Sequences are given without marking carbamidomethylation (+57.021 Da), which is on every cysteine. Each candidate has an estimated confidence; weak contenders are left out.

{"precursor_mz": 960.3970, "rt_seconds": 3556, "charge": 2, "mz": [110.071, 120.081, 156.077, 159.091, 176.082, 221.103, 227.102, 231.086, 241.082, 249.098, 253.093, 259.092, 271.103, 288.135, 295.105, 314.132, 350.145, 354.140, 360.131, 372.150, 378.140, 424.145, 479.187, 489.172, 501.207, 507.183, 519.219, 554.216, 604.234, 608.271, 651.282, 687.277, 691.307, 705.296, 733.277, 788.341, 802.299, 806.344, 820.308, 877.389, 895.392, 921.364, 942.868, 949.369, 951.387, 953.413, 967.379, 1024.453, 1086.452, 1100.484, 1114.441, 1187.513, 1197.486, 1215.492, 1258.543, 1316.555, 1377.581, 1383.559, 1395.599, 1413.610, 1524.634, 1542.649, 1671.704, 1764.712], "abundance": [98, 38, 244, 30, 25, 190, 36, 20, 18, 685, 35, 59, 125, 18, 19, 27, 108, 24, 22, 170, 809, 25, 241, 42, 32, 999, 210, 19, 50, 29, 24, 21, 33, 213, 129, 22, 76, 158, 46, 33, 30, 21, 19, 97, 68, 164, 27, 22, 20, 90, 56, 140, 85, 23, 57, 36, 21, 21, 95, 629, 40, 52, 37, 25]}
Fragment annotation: 110.071 is immonium H | 120.081 is immonium F | 156.077 is y1+ | 159.091 is immonium W | 221.103 is a2+ | 227.102 is internal EP | 231.086 is b2-H2O+ | 241.082 is internal EE-H2O | 249.098 is b2+ | 253.093 is y2-H2O+ | 259.092 is internal EE | 271.103 is y2+ | 288.135 is internal TW | 314.132 is internal PES | 350.145 is a3+ | 354.140 is y3-H2O+ | 360.131 is b3-H2O+ | 372.150 is y3+ | 378.140 is b3+ | 479.187 is a4+ | 489.172 is b4-H2O+ | 501.207 is y4-H2O+ | 507.183 is b4+ | 519.219 is y4+ | 604.234 is b5+ | 608.271 is internal PESFF | 705.296 is y5+ | 733.277 is b6+ | 788.341 is y6-H2O+ | 802.299 is b7-H2O+ | 806.344 is y6+ | 820.308 is b7+ | 949.369 is b8-H2O+ | 951.387 is precursor-H2O++ | 953.413 is y7+ | 967.379 is b8+ | 1086.452 is a9+ | 1100.484 is y8+ | 1114.441 is b9+ | 1187.513 is y9+ | 1197.486 is b10-H2O+ | 1215.492 is b10+ | 1316.555 is y10+ | 1383.559 is b11-H2O+ | 1395.599 is y11-H2O+ | 1413.610 is y11+ | 1524.634 is y12-H2O+ | 1542.649 is y12+ | 1671.704 is y13+ | 1764.712 is b14+
Matches:
* [Gln->pyro-Glu]-QHEEPESFFTWFTDH: 99%
Mods: cyclisation to pyroglutamate on the N-terminus; Calculated monoisotopic mass: 1918.7798 Da; Error: -0.2 ppm; Bonds covered: 13 of 14; Observed mass: 1918.779 Da

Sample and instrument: This one is from Homo sapiens. Fragmentation = HCD.